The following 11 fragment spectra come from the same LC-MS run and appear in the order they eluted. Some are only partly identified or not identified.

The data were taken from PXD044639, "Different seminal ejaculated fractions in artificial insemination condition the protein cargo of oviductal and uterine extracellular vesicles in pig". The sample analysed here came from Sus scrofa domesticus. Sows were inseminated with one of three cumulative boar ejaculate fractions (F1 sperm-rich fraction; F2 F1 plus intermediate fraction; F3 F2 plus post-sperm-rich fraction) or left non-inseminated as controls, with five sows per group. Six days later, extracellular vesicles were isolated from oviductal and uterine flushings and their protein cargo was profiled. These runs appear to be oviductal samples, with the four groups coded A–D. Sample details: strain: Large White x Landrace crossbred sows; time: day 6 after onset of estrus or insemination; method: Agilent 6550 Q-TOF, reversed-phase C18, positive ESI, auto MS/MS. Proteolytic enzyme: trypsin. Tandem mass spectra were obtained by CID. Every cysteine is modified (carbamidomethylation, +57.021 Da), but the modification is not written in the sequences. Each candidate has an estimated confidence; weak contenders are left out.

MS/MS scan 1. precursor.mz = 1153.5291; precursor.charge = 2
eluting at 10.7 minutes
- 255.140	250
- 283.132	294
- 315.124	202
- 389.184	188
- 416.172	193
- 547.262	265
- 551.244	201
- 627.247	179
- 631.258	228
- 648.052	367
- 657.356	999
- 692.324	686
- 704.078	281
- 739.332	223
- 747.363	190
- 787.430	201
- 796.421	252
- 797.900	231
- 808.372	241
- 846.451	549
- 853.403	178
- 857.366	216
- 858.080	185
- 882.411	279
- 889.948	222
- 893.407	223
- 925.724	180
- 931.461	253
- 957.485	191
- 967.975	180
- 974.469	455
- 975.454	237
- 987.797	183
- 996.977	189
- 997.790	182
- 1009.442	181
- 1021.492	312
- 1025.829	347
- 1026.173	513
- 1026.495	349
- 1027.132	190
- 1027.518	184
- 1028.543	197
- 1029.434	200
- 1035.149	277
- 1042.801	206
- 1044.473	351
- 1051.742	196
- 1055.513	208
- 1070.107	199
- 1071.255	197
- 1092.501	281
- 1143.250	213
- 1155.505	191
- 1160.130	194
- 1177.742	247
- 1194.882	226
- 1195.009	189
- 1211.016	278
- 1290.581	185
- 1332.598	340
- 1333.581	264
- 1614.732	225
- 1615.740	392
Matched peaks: 1332.598 is y13; 1614.732 is y16 +PGQ; 416.172 is b4; 692.324 is b6 +YI; 1615.740 is y16+i
Call: TGQEYIPGQPPSSQSSDSSPTR, 60%; something else, 40%

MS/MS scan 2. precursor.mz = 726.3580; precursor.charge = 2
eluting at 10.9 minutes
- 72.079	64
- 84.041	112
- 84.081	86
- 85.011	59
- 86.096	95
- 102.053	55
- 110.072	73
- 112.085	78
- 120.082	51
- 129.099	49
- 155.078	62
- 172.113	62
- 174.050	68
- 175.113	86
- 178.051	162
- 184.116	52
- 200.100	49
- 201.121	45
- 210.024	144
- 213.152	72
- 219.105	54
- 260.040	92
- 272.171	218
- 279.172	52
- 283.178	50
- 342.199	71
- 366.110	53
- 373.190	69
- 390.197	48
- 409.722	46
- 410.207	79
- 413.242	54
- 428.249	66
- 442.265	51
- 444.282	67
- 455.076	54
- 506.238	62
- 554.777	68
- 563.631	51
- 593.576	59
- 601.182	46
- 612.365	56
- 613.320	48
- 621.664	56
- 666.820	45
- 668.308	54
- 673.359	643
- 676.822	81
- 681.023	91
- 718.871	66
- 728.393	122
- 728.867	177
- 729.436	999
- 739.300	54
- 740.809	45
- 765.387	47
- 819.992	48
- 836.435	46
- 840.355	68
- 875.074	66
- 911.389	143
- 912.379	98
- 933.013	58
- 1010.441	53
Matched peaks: 739.300 is y6; 840.355 is y7 +T; 911.389 is y8 +A; 1010.441 is y9 +V; 442.265 is b5; 612.365 is b7 +VA; 72.079 is imm(V); 86.096 is imm(L/I); 112.085 is imm(R-NH3)
Call: IGVTAVATTSDCTR, 90%
Formula: C58H102N18O23S
Intensity explained: 11%
Order not fixed by the main ion series: I1-A5, T9-R14

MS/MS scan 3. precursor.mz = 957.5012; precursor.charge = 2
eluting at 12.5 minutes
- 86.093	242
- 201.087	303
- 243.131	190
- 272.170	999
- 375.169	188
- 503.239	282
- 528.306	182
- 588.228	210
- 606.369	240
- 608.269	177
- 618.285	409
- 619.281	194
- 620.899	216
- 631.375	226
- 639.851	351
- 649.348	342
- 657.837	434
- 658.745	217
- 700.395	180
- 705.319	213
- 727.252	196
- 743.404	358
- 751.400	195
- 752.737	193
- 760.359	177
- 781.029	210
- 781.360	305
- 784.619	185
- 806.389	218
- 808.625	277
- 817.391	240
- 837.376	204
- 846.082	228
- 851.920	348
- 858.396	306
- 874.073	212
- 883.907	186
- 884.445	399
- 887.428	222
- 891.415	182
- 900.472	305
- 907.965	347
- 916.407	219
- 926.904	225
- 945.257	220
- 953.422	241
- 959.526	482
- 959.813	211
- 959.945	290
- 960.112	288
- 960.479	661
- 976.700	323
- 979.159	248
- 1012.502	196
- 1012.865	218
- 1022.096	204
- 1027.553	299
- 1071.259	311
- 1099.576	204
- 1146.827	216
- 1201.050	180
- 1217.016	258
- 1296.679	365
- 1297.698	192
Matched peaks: 1027.553 is y9; 1296.679 is y12 +PTA; 618.285 is b6; 887.428 is b9 +PTA; 639.851 is y12-H2O^2
Call: FQAEAAPTAPQTSQTPLR, 60%; something else, 40%

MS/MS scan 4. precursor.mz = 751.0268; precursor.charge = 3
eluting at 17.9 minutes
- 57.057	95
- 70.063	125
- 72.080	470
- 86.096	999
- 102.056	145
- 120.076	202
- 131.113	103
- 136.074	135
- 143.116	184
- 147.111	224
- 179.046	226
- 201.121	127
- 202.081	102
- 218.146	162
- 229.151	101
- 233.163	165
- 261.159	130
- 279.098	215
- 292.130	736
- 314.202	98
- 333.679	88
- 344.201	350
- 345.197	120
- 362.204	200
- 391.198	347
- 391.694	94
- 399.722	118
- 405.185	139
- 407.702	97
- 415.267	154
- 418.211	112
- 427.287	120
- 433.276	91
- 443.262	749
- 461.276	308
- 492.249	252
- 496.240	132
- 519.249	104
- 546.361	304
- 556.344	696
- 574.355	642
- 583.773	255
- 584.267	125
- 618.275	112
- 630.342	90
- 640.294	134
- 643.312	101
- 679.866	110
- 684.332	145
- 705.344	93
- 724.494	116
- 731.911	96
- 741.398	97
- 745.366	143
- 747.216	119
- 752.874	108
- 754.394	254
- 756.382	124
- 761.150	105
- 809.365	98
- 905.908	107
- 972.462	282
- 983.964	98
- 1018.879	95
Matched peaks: 147.111 is y1 +K; 218.146 is y2 +A; 496.240 is y4 +YD; 643.312 is y5 +F; 756.382 is y6 +L; 972.462 is y8 +SE; 809.365 is b7; 405.185 is b7^2; 519.249 is b9^2 +VE; 583.773 is b10^2 +E; 201.121 is y2-NH3; 745.366 is parent-NH3^3; 72.080 is imm(V); 86.096 is imm(L/I); 136.074 is imm(Y)
Call: DGIEKEHVEEISELFYDAK, 99%
Formula: C100H151N23O36
Intensity explained: 27%
Order not fixed by the main ion series: D1-H7, V8-E9, S12-E13, Y16-D17

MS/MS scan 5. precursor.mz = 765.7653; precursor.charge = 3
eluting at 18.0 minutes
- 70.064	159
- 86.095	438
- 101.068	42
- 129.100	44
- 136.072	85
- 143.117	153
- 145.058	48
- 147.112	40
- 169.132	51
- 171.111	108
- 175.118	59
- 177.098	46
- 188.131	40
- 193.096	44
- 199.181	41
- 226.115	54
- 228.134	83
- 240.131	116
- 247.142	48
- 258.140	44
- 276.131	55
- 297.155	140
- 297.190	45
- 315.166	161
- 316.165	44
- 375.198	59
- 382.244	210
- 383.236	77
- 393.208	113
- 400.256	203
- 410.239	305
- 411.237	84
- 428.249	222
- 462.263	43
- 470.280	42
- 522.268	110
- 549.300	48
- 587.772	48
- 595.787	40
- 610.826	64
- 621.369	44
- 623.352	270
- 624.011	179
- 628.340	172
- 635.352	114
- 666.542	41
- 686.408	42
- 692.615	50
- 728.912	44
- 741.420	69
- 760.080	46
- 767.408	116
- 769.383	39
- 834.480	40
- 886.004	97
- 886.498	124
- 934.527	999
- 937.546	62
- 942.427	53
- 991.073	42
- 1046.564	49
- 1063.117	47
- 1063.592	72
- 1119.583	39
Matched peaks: 175.118 is y1 +R; 628.340 is y6; 741.420 is y7 +L; 937.546 is y9 +PV; 886.004 is y16^2; 934.527 is y17^2 +P; 991.073 is y18^2 +L; 171.111 is b2 +GL; 228.134 is b3 +G; 315.166 is b4 +S; 428.249 is b5 +L; 834.480 is b16^2; 297.155 is b4-H2O; 410.239 is b5-H2O; 143.117 is a2; 400.256 is a5; 70.064 is imm(P); 86.095 is imm(L/I); 886.498 is y16^2+i
Call: GLGSLPPLRPQQNPVLPVAGER, 90%
Formula: C102H171N31O29
Intensity explained: 54%
Order not fixed by the main ion series: G1-L2, P7-N13, P14-V15, P17-E21

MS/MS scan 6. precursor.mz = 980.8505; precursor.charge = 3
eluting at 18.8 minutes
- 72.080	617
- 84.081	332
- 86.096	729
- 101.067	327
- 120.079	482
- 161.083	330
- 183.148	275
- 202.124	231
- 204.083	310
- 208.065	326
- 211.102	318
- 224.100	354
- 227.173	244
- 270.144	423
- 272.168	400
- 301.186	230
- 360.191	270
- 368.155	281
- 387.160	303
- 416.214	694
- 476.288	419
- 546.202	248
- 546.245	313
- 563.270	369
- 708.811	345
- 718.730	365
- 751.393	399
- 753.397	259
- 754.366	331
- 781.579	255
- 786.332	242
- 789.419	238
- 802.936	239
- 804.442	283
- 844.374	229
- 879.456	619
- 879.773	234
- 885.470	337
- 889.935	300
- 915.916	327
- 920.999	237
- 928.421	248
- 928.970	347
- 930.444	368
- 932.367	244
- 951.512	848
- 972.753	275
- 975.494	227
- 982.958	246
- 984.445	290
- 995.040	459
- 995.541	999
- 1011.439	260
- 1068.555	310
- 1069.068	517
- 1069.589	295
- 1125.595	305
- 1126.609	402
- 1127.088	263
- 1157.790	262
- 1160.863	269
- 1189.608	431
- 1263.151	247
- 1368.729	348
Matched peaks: 1368.729 is y13; 753.397 is y14^2 +H; 802.936 is y15^2 +V; 951.512 is y18^2 +PTV; 995.040 is y19^2 +S; 1068.555 is y20^2 +F; 1125.595 is y21^2 +N; 1189.608 is y22^2 +Q; 1263.151 is y23^2 +F; 416.214 is b4; 563.270 is b5 +F; 270.144 is b3-H2O; 546.245 is b5-NH3; 72.080 is imm(V); 84.081 is imm(K-NH3); 86.096 is imm(L/I); 120.079 is imm(F); 995.541 is y19^2+i
Call: TSVQFQNFSPTVVHPGDLQAQLAVQTK, 90%
Formula: C131H206N36O41
Intensity explained: 37%
Order not fixed by the main ion series: T1-Q4, P10-V12, P15-K27

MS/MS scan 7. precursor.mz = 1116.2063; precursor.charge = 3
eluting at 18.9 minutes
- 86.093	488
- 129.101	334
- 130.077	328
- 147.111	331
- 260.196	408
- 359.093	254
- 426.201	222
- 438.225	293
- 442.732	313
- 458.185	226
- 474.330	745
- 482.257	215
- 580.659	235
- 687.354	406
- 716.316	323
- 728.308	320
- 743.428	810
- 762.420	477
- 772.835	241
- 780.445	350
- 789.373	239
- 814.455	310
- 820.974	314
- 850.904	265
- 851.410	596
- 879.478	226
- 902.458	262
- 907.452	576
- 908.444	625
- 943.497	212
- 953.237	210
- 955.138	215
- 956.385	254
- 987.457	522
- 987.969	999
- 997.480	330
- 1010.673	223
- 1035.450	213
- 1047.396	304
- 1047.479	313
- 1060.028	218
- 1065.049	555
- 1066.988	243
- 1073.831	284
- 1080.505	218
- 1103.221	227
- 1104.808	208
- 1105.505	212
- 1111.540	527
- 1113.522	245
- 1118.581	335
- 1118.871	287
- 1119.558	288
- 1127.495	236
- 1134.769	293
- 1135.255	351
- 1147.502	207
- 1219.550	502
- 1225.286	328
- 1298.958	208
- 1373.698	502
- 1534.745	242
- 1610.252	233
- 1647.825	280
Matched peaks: 147.111 is y1 +K; 260.196 is y2 +L; 474.330 is y4 +TL; 1118.581 is y9; 1373.698 is y12 +PTG; 687.354 is y12^2; 438.225 is b4; 1219.550 is b12; 716.316 is b14^2 +PD; 850.904 is b17^2 +LGV; 907.452 is b18^2 +L; 987.457 is b19^2 +C; 129.101 is y1-H2O; 1113.522 is y20-NH3^2; 482.257 is int(PDLGV)
Call: KPPDAGGCLHADPDLGVLCPTGCQLQDTLLK, 90%
Formula: C142H232N40O47S3
Intensity explained: 28%
Order not fixed by the main ion series: K1-D4, A5-D12, P13-D14, L15-V17, P20-G22, C23-D27, T28-L29

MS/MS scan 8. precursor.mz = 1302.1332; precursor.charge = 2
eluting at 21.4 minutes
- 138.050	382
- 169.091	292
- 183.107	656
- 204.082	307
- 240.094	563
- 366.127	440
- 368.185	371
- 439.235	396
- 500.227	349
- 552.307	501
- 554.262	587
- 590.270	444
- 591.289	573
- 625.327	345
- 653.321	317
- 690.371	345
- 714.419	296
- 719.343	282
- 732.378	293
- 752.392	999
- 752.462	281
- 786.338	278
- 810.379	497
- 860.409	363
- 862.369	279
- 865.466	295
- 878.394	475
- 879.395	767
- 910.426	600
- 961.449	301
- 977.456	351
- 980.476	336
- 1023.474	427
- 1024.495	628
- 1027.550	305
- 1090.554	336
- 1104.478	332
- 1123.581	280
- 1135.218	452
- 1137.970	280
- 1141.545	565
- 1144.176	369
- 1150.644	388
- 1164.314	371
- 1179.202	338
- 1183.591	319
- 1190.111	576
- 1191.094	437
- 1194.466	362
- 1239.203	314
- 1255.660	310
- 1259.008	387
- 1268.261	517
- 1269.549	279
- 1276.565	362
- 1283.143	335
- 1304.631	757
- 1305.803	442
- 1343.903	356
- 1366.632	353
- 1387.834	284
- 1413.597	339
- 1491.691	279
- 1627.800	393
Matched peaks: 910.426 is y8; 1366.632 is y12; 878.394 is b9; 977.456 is b10 +V; 1090.554 is b11 +I
Call: [-17.0265]-QNPPTSGNVVIFDEVITNQEGAYK, 60%; something else, 40%

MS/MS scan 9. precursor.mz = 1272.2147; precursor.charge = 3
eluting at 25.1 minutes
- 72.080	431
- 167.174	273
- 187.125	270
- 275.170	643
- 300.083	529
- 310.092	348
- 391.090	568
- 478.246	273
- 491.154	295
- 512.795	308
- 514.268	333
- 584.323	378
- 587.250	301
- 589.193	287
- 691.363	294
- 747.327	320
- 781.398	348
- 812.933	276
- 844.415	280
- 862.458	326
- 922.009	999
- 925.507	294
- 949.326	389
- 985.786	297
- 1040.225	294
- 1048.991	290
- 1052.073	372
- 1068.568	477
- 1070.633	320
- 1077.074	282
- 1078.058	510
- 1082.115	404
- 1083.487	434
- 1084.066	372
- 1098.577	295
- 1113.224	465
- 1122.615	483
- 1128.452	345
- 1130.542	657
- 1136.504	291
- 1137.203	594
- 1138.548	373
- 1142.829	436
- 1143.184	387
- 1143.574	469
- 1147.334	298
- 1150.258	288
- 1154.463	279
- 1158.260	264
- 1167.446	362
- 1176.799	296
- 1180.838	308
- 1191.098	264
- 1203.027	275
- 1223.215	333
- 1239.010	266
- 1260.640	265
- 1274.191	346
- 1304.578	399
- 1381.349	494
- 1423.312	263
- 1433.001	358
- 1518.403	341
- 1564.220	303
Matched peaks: 275.170 is y2 +QK; 925.507 is y8; 512.795 is y9^2 +V; 691.363 is y12^2 +DLE; 391.090 is b3 +DCD; 589.193 is b5 +PT; 72.080 is imm(V)
Call: DCDPTTGETDDEGYEDEYVLEDLEVTIADHIQK, 60%; something else, 40%

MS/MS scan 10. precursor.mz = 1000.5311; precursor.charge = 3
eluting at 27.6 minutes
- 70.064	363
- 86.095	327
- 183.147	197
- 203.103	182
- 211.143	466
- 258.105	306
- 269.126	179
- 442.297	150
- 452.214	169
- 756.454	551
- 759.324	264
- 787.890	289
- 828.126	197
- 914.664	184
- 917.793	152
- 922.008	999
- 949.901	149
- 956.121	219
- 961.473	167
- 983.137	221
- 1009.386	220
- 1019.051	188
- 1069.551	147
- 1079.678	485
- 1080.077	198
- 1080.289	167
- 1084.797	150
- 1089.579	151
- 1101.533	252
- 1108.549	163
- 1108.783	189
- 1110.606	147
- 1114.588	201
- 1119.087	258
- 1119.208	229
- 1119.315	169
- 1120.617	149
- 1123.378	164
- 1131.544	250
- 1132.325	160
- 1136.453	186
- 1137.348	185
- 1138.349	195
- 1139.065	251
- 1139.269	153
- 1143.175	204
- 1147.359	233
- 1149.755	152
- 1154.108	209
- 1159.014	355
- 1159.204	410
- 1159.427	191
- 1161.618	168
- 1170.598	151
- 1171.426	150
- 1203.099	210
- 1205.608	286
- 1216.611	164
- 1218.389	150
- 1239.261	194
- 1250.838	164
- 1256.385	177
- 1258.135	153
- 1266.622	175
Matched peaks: 756.454 is y7; 1079.678 is y10 +PII; 258.105 is b2 +EQ; 961.473 is b8; 1108.549 is b9 +F; 759.324 is b6-H2O; 70.064 is imm(P); 86.095 is imm(L/I)
Call: EQYDQILAFVQGTVAEGAPIIPISAQLK, 60%; something else, 40%

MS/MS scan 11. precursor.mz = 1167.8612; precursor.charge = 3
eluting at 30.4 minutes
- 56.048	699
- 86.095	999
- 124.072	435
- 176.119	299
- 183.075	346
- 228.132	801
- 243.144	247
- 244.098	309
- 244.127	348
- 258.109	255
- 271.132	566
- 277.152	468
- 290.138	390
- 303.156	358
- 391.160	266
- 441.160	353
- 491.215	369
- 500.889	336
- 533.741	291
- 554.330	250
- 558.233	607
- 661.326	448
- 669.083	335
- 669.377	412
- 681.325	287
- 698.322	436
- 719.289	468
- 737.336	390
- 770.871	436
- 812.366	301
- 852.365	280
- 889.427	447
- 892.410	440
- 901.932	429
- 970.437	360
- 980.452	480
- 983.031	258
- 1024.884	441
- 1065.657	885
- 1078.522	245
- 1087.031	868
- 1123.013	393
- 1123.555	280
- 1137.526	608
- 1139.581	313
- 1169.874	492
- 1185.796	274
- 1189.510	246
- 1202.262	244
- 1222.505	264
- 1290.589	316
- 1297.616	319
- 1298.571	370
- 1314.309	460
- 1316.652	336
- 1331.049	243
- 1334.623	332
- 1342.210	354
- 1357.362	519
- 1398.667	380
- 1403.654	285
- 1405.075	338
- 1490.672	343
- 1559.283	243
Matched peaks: 491.215 is y4; 661.326 is y6 +AV; 889.427 is y8 +DL; 1123.555 is y10 +YA; 1297.616 is y12 +SS; 1139.581 is b11; 970.437 is y18-H2O^2; 1398.667 is b13-NH3; 86.095 is imm(L/I)
Call: SAAATNLSFLYYLENEFAQASSYADLAVNSDR, 60%; something else, 40%